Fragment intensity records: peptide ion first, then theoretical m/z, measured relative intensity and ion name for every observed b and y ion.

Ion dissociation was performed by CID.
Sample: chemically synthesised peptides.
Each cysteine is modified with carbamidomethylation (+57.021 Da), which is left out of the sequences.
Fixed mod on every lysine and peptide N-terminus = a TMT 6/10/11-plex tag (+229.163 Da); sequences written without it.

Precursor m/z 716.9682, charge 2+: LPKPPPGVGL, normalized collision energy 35
* 343.25	0.410 [b(1)]
* 442.27	0.080 [y(5)]
* 496.34	0.020 [b(5)^2]
* 539.32	0.190 [y(6)]
* 545.84	0.050 [y(9)^2]
* 573.38	0.270 [b(7)^2]
* 622.91	0.530 [b(8)^2]
* 636.37	1.000 [y(7)]
* 651.42	0.290 [b(9)^2]
* 797.56	0.700 [b(3)]
* 894.62	0.040 [b(4)]
* 993.63	0.020 [y(8)]
* 1090.68	0.690 [y(9)]

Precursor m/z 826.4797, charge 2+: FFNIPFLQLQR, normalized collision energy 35
* 377.24	0.150 [b(1)]
* 416.26	0.020 [y(3)]
* 524.31	0.120 [b(2)]
* 544.32	0.030 [y(4)]
* 638.35	0.640 [b(3)]
* 657.40	0.030 [y(5)]
* 751.43	0.610 [b(4)]
* 804.47	0.050 [y(6)]
* 848.49	0.010 [b(5)]
* 901.53	1.000 [y(7)]
* 995.56	0.120 [b(6)]
* 1014.61	0.150 [y(8)]
* 1108.64	0.090 [b(7)]
* 1128.65	0.210 [y(9)]
* 1236.70	0.080 [b(8)]
* 1275.72	0.290 [y(10)]
* 1349.78	0.040 [b(9)]
* 1477.84	0.060 [b(10)]

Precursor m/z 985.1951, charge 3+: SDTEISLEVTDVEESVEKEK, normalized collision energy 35
* 376.28	0.750 [y(1)]
* 432.23	0.450 [b(2)]
* 496.31	0.400 [y(4)^2]
* 505.32	0.200 [y(2)]
* 533.28	0.050 [b(3)]
* 545.85	0.200 [y(5)^2]
* 589.36	0.400 [y(6)^2]
* 653.88	0.200 [y(7)^2]
* 662.32	0.550 [b(4)]
* 718.41	0.200 [y(8)^2]
* 767.94	1.000 [y(9)^2]
* 775.40	0.400 [b(5)]
* 825.45	0.350 [y(10)^2]
* 862.44	0.700 [b(6)]
* 875.98	0.350 [y(11)^2]
* 925.51	0.450 [y(12)^2]
* 975.52	0.950 [b(7)]
* 990.03	0.100 [y(13)^2]
* 991.62	0.150 [y(4)]
* 1090.09	0.300 [y(15)^2]
* 1090.69	0.500 [y(5)]
* 1104.56	0.500 [b(8)]
* 1146.63	0.250 [y(16)^2]
* 1177.72	0.300 [y(6)]
* 1203.63	0.300 [b(9)]
* 1225.13	0.250 [b(18)^2]
* 1261.68	0.550 [y(18)^2]
* 1289.65	0.400 [b(19)^2]
* 1304.68	0.150 [b(10)]
* 1306.76	0.200 [y(7)]
* 1319.19	0.100 [y(19)^2]
* 1419.71	0.400 [b(11)]
* 1435.80	0.200 [y(8)]
* 1518.77	0.100 [b(12)]
* 1534.87	0.150 [y(9)]
* 1647.82	0.100 [b(13)]
* 1649.90	0.050 [y(10)]
* 1750.95	0.100 [y(11)]
* 1776.86	0.100 [b(14)]

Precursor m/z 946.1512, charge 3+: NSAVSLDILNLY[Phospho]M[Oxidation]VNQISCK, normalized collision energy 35
* 344.21	0.088 [b(1)]
* 376.28	0.412 [y(1)]
* 431.25	0.029 [b(2)]
* 432.74	0.088 [y(5)^2]
* 489.77	0.088 [y(6)^2]
* 502.28	0.073 [b(3)]
* 536.31	0.206 [y(2)]
* 539.30	0.029 [y(7)^2]
* 601.35	0.235 [b(4)]
* 612.82	0.088 [y(8)^2]
* 623.34	1.000 [y(3)]
* 688.38	0.073 [b(5)]
* 734.33	0.176 [y(9)^2]
* 736.42	0.485 [y(4)]
* 790.87	0.191 [y(10)^2]
* 801.47	0.294 [b(6)]
* 847.90	0.456 [y(11)^2]
* 864.48	0.382 [y(5)]
* 904.44	0.485 [y(12)^2]
* 916.49	0.647 [b(7)]
* 960.98	0.147 [y(13)^2]
* 978.52	0.485 [y(6)]
* 1018.49	0.073 [y(14)^2]
* 1029.58	0.338 [b(8)]
* 1075.04	0.059 [y(15)^2]
* 1077.59	0.118 [y(7)]
* 1118.55	0.059 [y(16)^2]
* 1142.66	0.632 [b(9)]
* 1168.09	0.088 [y(17)^2]
* 1203.60	0.059 [y(18)^2]
* 1224.63	0.162 [y(8)]
* 1247.12	0.044 [y(19)^2]
* 1256.70	0.235 [b(10)]
* 1369.79	0.265 [b(11)]
* 1467.66	0.103 [y(9)]
* 1580.74	0.015 [y(10)]
* 1612.82	0.103 [b(12)]
* 1759.85	0.029 [b(13)]
* 1858.92	0.044 [b(14)]
* 1972.97	0.015 [b(15)]

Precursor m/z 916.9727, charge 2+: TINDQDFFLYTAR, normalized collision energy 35
* 331.22	0.120 [b(1)]
* 347.20	0.030 [y(3)]
* 444.30	0.120 [b(2)]
* 510.27	0.060 [y(4)]
* 558.34	0.120 [b(3)]
* 623.35	0.060 [y(5)]
* 673.37	1.000 [b(4)]
* 770.42	0.080 [y(6)]
* 801.43	0.110 [b(5)]
* 917.49	0.050 [y(7)]
* 1032.51	0.070 [y(8)]
* 1063.53	0.170 [b(7)]
* 1160.57	0.770 [y(9)]
* 1210.59	0.180 [b(8)]
* 1275.60	0.090 [y(10)]
* 1323.68	0.170 [b(9)]
* 1389.64	0.220 [y(11)]
* 1486.74	0.090 [b(10)]
* 1502.73	0.170 [y(12)]
* 1587.79	0.020 [b(11)]
* 1658.83	0.070 [b(12)]

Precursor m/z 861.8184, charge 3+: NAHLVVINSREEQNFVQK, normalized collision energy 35
* 333.20	0.073 [b(4)^2]
* 344.21	0.268 [b(1)]
* 376.28	0.439 [y(1)]
* 382.73	0.073 [b(5)^2]
* 415.25	0.366 [b(2)]
* 432.27	0.098 [b(6)^2]
* 488.81	0.049 [b(7)^2]
* 504.33	0.439 [y(2)]
* 552.31	0.488 [b(3)]
* 561.31	0.024 [y(7)^2]
* 603.40	0.342 [y(3)]
* 665.39	0.390 [b(4)]
* 667.40	0.244 [b(10)^2]
* 703.88	0.098 [y(9)^2]
* 731.92	0.073 [b(11)^2]
* 747.40	0.268 [y(10)^2]
* 750.47	0.244 [y(4)]
* 764.46	0.585 [b(5)]
* 796.44	0.659 [b(12)^2]
* 804.42	0.415 [y(11)^2]
* 863.53	0.024 [b(6)]
* 864.51	0.049 [y(5)]
* 910.50	0.293 [y(13)^2]
* 917.49	0.244 [b(14)^2]
* 960.03	0.927 [y(14)^2]
* 976.61	0.317 [b(7)]
* 991.03	0.219 [b(15)^2]
* 992.57	0.366 [y(6)]
* 1016.57	0.732 [y(15)^2]
* 1040.56	0.659 [b(16)^2]
* 1085.10	1.000 [y(16)^2]
* 1090.66	0.146 [b(8)]
* 1104.59	0.683 [b(17)^2]
* 1120.62	0.708 [y(17)^2]
* 1121.62	0.439 [y(7)]
* 1177.69	0.512 [b(9)]
* 1250.66	0.098 [y(8)]
* 1462.83	0.024 [b(11)]
* 1493.79	0.049 [y(10)]
* 1591.88	0.024 [b(12)]
* 1720.92	0.024 [y(12)]

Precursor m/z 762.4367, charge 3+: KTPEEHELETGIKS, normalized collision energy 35
* 344.74	0.030 [b(2)^2]
* 457.79	0.150 [b(4)^2]
* 463.31	0.190 [y(2)]
* 488.80	0.010 [y(7)^2]
* 522.31	0.270 [b(5)^2]
* 576.39	0.250 [y(3)]
* 587.43	0.100 [b(1)]
* 590.84	0.550 [b(6)^2]
* 621.85	0.120 [y(9)^2]
* 633.41	0.380 [y(4)]
* 655.36	1.000 [b(7)^2]
* 686.37	0.020 [y(10)^2]
* 688.48	0.110 [b(2)]
* 711.90	0.640 [b(8)^2]
* 734.46	0.530 [y(5)]
* 750.89	0.070 [y(11)^2]
* 776.42	0.450 [b(9)^2]
* 785.53	0.020 [b(3)]
* 799.42	0.030 [y(12)^2]
* 826.95	0.200 [b(10)^2]
* 849.94	0.030 [y(13)^2]
* 855.46	0.230 [b(11)^2]
* 863.50	0.310 [y(6)]
* 912.00	0.220 [b(12)^2]
* 914.57	0.150 [b(4)]
* 976.59	0.360 [y(7)]
* 1043.61	0.140 [b(5)]
* 1105.63	0.130 [y(8)]
* 1180.67	0.020 [b(6)]
* 1242.69	0.060 [y(9)]
* 1309.72	0.010 [b(7)]
* 1371.73	0.020 [y(10)]

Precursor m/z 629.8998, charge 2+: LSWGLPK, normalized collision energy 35
* 343.25	0.240 [b(1)]
* 376.28	0.090 [y(1)]
* 430.29	0.190 [b(2)]
* 473.33	1.000 [y(2)]
* 586.41	0.070 [y(3)]
* 643.43	0.250 [y(4)]
* 673.39	0.250 [b(4)]
* 786.47	0.510 [b(5)]
* 829.51	0.220 [y(5)]
* 916.55	0.400 [y(6)]

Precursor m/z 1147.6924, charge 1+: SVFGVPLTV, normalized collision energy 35
* 416.27	0.080 [b(2)]
* 429.27	0.020 [y(4)]
* 563.34	0.180 [b(3)]
* 620.36	0.640 [b(4)]
* 719.43	1.000 [b(5)]
* 816.48	0.020 [b(6)]
* 929.57	0.170 [b(7)]
* 1030.61	0.180 [b(8)]

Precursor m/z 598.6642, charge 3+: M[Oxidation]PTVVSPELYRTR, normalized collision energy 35
* 467.76	0.250 [y(7)^2]
* 474.26	0.750 [b(2)]
* 511.27	0.250 [y(8)^2]
* 610.34	0.250 [y(10)^2]
* 660.87	0.500 [y(11)^2]
* 708.42	0.250 [y(5)]
* 709.39	1.000 [y(12)^2]